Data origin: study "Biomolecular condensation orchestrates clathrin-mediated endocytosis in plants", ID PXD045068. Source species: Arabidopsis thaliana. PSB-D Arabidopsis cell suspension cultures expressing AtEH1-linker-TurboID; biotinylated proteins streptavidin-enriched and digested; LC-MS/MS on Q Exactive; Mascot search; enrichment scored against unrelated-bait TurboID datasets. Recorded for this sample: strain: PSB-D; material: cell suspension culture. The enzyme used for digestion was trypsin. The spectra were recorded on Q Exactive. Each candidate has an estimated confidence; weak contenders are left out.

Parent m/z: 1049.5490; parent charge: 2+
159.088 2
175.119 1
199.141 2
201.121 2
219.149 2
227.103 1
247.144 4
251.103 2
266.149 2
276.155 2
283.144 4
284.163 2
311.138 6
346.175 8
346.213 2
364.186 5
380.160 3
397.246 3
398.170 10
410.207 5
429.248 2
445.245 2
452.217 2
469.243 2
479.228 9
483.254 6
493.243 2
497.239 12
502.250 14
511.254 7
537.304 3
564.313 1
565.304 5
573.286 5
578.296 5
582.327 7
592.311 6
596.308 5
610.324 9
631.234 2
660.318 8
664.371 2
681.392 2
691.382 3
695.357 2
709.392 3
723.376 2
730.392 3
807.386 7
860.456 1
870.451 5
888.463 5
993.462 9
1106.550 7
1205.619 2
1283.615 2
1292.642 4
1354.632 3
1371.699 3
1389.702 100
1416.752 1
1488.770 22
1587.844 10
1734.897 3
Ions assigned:
276.155  y_2 +EK
502.250  y_4 +PE
573.286  y_5 +A
660.318  y_6 +S
807.386  y_7 +F
993.462  y_8 +W
1106.550  y_9 +I
1205.619  y_10 +V
1292.642  y_11 +S
1389.702  y_12 +P
695.357  y_12^2
1488.770  y_13 +V
1587.844  y_14 +V
1734.897  y_15 +F
201.121  b_2 +LS
364.186  b_3 +Y
511.254  b_4 +F
610.324  b_5 +V
709.392  b_6 +V
1371.699  y_12-18
346.175  b_3-18
493.243  b_4-18
592.311  b_5-18
691.382  b_6-18
582.327  a_5
681.392  a_6
219.149  internal FV-28
227.103  internal PE
247.144  internal FV
251.103  internal SY
283.144  internal YF-28
311.138  internal YF
346.213  internal FVV
380.160  internal SYF-18
397.246  internal PSVI
398.170  internal SYF
410.207  internal YFV
497.239  internal SYFV
730.392  internal PSVIWF
Best candidate: LSYFVVPSVIWFSAPEEK
Match confidence: confident, 99%
PTMs: none
Chemical formula: C103H148N20O27
Calculated mass: 2097.0823 Da
Error: +0.6 ppm
Intensity explained: 81%
Cleavages seen: 14 of 17
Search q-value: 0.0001
Residues the ladder does not order: L1-S2, P15-E16, E17-K18